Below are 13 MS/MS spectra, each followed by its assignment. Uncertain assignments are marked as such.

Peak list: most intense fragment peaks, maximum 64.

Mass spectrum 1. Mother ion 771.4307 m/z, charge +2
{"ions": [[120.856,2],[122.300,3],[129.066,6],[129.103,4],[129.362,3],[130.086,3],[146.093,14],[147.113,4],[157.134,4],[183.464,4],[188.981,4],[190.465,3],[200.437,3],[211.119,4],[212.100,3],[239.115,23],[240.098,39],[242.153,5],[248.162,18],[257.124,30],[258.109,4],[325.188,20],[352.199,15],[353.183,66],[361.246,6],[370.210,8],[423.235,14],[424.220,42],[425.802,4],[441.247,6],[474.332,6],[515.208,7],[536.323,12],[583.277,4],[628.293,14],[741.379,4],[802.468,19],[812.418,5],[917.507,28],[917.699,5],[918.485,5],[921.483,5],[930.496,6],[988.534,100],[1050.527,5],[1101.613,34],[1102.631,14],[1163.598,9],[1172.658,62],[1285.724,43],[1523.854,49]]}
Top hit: QQIAIAN(deam)AQELLTK
Confidence in the match: very strong
What each peak is: 147.113 (y1+); 248.162 (y2+); 361.246 (y3+); 474.332 (y4+); 802.468 (y7+); 917.507 (y8+); 988.534 (y9+); 1101.613 (y10+); 1172.658 (y11+); 1285.724 (y12+); 257.124 (b2+); 370.210 (b3+); 441.247 (b4+); 129.103 (y1-H2O+); 130.086 (y1-NH3+); 239.115 (b2-H2O+); 240.098 (b2-NH3+); 352.199 (b3-H2O+); 353.183 (b3-NH3+); 423.235 (b4-H2O+); 424.220 (b4-NH3+); 536.323 (b5-H2O+); 921.483 (b9-H2O+); 1050.527 (b10-H2O+); 1163.598 (b11-H2O+); 242.153 (internal QI); 258.109 (internal QE)

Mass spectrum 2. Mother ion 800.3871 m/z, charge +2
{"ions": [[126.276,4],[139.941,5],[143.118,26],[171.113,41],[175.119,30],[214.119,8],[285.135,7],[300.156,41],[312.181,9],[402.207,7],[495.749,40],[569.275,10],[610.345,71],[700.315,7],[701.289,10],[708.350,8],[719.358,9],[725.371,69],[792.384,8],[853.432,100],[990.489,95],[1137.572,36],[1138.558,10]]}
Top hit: GLEYFHQN(deam)GQIHR
Confidence in the match: very strong
What each peak is: 175.119 (y1+); 312.181 (y2+); 610.345 (y5+); 725.371 (y6+); 853.432 (y7+); 990.489 (y8+); 495.749 (y8++); 1137.572 (y9+); 569.275 (y9++); 171.113 (b2+); 300.156 (b3+); 708.350 (y6-NH3+); 143.118 (a2+); 285.135 (internal FH)

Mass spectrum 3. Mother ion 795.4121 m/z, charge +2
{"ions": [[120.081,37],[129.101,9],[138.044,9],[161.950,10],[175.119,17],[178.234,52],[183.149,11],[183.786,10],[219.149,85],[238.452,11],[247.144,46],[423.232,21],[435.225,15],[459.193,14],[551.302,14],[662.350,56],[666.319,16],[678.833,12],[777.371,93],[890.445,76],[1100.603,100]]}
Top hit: FVENPILN(deam)NLSNSK
Confidence in the match: strong
Not ruled out: FVENPILNN(deam)LSNSK, very weak
What each peak is (first sequence): 435.225 (y4+); 662.350 (y6+); 777.371 (y7+); 890.445 (y8+); 1100.603 (y10+); 247.144 (b2+); 129.101 (y1-H2O+); 219.149 (a2+); 120.081 (F immonium)

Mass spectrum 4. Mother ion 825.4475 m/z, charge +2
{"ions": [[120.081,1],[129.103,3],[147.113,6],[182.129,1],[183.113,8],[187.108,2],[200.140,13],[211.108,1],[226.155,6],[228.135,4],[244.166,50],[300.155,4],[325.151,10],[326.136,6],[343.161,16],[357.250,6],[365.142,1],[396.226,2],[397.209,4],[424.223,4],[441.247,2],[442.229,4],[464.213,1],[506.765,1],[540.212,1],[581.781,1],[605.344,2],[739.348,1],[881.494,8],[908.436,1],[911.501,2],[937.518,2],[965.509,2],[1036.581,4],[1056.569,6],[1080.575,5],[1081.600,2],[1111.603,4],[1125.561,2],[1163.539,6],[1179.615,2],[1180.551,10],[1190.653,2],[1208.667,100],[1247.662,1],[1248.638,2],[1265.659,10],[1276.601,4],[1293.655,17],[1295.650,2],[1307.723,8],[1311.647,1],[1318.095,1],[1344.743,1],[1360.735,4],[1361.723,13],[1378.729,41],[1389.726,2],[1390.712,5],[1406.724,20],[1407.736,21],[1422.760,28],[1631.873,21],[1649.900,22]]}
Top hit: unknown

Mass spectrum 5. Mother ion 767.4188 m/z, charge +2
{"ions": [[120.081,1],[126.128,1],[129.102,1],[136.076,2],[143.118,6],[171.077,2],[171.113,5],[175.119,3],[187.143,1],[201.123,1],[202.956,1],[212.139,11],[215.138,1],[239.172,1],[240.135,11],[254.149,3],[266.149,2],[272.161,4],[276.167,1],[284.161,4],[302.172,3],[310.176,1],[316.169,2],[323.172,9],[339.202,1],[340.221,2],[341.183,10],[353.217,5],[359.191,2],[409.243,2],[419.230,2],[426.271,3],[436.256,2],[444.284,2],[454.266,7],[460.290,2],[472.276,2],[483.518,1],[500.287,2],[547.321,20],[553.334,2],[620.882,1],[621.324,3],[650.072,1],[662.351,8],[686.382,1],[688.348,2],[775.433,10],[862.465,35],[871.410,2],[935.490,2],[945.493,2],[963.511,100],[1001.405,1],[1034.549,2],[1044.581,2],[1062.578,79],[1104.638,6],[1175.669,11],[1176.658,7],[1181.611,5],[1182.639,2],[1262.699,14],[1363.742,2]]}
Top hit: GLTSLVTSIDSALTR
Confidence in the match: strong
What each peak is: 175.119 (y1+); 276.167 (y2+); 460.290 (y4+); 547.321 (y5+); 662.351 (y6+); 775.433 (y7+); 862.465 (y8+); 963.511 (y9+); 1062.578 (y10+); 1175.669 (y11+); 1262.699 (y12+); 1363.742 (y13+); 171.113 (b2+); 272.161 (b3+); 359.191 (b4+); 472.276 (b5+); 945.493 (y9-H2O+); 254.149 (b3-H2O+); 341.183 (b4-H2O+); 454.266 (b5-H2O+); 553.334 (b6-H2O+); 143.118 (a2+); 444.284 (a5+); 187.143 (internal LT-CO); 201.123 (internal SL); 215.138 (internal LT); 284.161 (internal LTS-H2O); 302.172 (internal LTS)

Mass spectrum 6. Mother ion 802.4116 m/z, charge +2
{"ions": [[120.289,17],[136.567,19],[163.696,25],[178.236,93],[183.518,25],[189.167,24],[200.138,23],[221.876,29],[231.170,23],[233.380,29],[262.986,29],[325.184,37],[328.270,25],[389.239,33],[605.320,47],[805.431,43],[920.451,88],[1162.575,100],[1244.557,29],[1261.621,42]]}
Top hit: LTQVNQN(deam)SLSEIEK
Confidence in the match: strong
What each peak is: 389.239 (y3+); 605.320 (y5+); 805.431 (y7+); 920.451 (y8+); 1162.575 (y10+); 1261.621 (y11+); 325.184 (b3-H2O+)

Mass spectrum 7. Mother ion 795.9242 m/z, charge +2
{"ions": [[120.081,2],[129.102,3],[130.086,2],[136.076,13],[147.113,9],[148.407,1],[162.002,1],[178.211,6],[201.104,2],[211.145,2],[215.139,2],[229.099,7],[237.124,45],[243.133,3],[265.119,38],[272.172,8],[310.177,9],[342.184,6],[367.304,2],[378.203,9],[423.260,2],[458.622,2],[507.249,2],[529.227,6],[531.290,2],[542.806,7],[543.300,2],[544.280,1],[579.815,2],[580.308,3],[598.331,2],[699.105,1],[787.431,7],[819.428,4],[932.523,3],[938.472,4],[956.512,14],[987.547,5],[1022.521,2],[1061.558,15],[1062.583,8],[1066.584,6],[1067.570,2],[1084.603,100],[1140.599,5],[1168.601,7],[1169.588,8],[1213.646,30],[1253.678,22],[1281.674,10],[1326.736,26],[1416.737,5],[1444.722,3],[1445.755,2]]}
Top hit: unidentified

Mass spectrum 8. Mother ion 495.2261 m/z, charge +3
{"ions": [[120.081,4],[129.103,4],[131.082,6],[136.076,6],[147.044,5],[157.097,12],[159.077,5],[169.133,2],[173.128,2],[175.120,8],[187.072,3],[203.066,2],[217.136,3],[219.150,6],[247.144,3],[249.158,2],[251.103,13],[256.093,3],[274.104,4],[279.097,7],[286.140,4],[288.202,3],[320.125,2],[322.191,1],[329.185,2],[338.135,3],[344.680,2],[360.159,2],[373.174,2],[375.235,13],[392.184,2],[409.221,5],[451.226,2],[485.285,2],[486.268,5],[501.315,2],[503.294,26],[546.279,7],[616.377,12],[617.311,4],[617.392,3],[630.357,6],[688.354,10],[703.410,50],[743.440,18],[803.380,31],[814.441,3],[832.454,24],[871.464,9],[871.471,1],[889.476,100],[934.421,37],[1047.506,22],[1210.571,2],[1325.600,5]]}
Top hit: ASN(deam)YLMDAAHSFR
Confidence in the match: very strong
What each peak is: 175.120 (y1+); 322.191 (y2+); 409.221 (y3+); 546.279 (y4+); 617.311 (y5+); 688.354 (y6+); 344.680 (y6++); 803.380 (y7+); 934.421 (y8+); 1047.506 (y9+); 1210.571 (y10+); 1325.600 (y11+); 159.077 (b2+); 274.104 (b3+); 256.093 (b3-H2O+); 131.082 (a2+); 360.159 (internal LMD); 392.184 (internal N(deam)YL); 120.081 (F immonium); 136.076 (Y immonium)

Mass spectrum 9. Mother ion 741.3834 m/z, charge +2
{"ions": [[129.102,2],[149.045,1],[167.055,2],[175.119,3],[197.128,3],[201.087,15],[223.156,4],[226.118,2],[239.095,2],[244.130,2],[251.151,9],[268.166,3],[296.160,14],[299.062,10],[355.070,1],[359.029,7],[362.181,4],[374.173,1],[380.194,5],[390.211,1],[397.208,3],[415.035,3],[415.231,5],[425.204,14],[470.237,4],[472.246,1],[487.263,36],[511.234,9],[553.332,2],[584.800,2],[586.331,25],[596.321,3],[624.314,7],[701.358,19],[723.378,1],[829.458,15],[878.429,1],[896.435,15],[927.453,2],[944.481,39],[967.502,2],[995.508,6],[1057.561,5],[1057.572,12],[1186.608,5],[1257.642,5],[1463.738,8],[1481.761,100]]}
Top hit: (pyro)-EIAEIDKDVPTNR
Confidence in the match: moderate
What each peak is: 175.119 (y1+); 390.211 (y3+); 487.263 (y4+); 586.331 (y5+); 701.358 (y6+); 829.458 (y7+); 415.231 (y7++); 944.481 (y8+); 1057.561 (y9+); 1186.608 (y10+); 1257.642 (y11+); 296.160 (b3+); 425.204 (b4+); 896.435 (b8+); 995.508 (b9+); 470.237 (y4-NH3+); 927.453 (y8-NH3+); 584.800 (y10-H2O++); 878.429 (b8-H2O+); 197.128 (a2+); 268.166 (a3+); 397.208 (a4+); 1481.761 (precursor+); 201.087 (internal AE); 244.130 (internal DK)

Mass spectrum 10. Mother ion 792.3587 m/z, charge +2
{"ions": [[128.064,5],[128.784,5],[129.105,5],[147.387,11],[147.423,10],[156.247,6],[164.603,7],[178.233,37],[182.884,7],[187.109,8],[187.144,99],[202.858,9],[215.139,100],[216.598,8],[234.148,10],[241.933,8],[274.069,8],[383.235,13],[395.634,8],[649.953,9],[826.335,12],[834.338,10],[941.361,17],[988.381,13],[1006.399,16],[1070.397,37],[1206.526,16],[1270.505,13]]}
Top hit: TLVSIEN(deam)DM(ox)QSDSK
Confidence in the match: strong
What each peak is: 234.148 (y2+); 826.335 (y7+); 941.361 (y8+); 1070.397 (y9+); 1270.505 (y11+); 215.139 (b2+); 129.105 (y1-H2O+); 1006.399 (y9-CH4SO+); 1206.526 (y11-CH4SO+); 383.235 (b4-H2O+); 187.144 (a2+); 187.109 (internal VS)

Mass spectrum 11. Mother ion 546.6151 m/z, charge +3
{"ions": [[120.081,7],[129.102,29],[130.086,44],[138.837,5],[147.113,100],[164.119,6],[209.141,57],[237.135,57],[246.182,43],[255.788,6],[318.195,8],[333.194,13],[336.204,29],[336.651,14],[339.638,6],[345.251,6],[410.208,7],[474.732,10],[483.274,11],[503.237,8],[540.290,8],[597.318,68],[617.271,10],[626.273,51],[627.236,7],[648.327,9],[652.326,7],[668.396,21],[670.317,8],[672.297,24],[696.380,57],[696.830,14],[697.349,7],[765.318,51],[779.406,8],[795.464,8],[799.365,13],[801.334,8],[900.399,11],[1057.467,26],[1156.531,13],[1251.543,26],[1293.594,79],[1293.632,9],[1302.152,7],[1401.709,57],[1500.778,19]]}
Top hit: HVVFGTVVEGMDVVK plus a sodium ion in place of a proton (+21.982 Da), site not determined
Confidence in the match: strong
What each peak is: 147.113 (y1+); 246.182 (y2+); 345.251 (y3+); 799.365 (y7+); 1401.709 (y13+); 1500.778 (y14+); 237.135 (b2+); 336.204 (b3+); 483.274 (b4+); 540.290 (b5+); 1293.594 (b12+); 696.830 (b13++); 129.102 (y1-H2O+); 130.086 (y1-NH3+); 318.195 (b3-H2O+); 209.141 (a2+); 120.081 (F immonium)

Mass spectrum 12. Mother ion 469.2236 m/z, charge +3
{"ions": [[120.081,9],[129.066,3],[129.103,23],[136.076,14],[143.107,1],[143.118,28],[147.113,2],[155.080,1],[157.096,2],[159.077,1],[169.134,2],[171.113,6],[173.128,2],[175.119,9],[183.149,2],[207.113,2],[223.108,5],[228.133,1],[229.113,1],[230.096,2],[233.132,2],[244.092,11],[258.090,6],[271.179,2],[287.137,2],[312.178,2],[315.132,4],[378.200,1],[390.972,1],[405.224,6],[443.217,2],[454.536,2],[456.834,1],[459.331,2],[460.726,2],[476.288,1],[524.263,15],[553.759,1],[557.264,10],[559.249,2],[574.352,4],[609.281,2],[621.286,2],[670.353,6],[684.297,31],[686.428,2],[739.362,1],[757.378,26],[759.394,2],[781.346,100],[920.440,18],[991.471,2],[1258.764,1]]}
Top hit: GLGADAYSLNMHR as its M+1 isotope
Confidence in the match: strong
What each peak is: 175.119 (y1+); 312.178 (y2+); 443.217 (y3+); 557.264 (y4+); 670.353 (y5+); 757.378 (y6+); 920.440 (y7+); 460.726 (y7++); 991.471 (y8+); 553.759 (y9++); 171.113 (b2+); 228.133 (b3+); 739.362 (y6-H2O+); 609.281 (y11-NH3++); 143.118 (a2+); 244.092 (internal GAD); 315.132 (internal GADA); 136.076 (Y immonium)

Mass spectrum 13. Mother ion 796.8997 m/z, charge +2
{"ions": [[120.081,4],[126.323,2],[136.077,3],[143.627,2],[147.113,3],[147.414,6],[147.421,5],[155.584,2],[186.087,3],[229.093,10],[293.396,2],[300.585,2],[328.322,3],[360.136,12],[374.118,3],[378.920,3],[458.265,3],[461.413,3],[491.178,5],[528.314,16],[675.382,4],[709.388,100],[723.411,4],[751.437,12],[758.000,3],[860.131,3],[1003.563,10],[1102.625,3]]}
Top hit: (carb)-GQMMVGSALFPQGVK
Confidence in the match: strong
What each peak is: 147.113 (y1+); 528.314 (y5+); 675.382 (y6+); 1003.563 (y10+); 1102.625 (y11+); 229.093 (b2+); 360.136 (b3+); 491.178 (b4+); 120.081 (F immonium)

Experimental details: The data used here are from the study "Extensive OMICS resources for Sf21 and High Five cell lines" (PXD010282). The study's record names Spodoptera frugiperda and Trichoplusia ni. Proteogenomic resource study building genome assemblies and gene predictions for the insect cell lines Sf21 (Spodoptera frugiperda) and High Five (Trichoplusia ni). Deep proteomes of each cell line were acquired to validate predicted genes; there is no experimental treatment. Proteins were cut into peptides with trypsin. Fragments with a clear isotope pattern were recalculated as singly charged ions.